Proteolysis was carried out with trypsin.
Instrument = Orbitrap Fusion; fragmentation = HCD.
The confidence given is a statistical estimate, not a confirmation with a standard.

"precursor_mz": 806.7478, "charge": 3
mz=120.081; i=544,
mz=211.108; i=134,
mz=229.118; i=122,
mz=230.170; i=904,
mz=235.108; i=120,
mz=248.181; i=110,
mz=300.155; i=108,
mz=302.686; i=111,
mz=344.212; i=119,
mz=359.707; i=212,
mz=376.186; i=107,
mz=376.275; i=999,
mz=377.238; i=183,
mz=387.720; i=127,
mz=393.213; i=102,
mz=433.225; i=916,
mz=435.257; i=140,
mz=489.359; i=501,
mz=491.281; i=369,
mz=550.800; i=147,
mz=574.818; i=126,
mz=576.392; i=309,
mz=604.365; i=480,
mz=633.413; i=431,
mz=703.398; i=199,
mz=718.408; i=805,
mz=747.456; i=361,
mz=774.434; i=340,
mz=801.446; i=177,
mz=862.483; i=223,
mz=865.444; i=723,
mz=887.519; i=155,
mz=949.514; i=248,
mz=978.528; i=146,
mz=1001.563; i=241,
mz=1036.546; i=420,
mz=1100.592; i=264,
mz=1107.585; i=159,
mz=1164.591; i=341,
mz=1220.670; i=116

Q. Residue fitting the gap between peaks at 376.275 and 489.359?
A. That is a gap of 113.084, so it matches leucine or isoleucine (L/I) (residue mass 113.084).

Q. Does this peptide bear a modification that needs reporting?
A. Yes, a TMT 6/10/11-plex tag on the N-terminus, oxidation on M5 and a TMT 6/10/11-plex tag on K18.

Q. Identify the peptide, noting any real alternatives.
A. [TMT6plex]-NFINM[Oxidation]LADFASSDNGSLK[TMT6plex]
Reliability: 99%

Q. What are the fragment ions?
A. imm F = 120.081 | tag ion = 230.170 | int. LAD = 300.155 | b1 = 344.212 | y1 = 376.275 | y2 = 489.359 | b2 = 491.281 | y3 = 576.392 | b3 = 604.365 | y4 = 633.413 | b4 = 718.408 | y5 = 747.456 | b5-CH4SO = 801.446 | y6 = 862.483 | b5 = 865.444 | y7 = 949.514 | b6 = 978.528 | y8 = 1036.546 | b8-CH4SO = 1100.592 | y9 = 1107.585 | b8 = 1164.591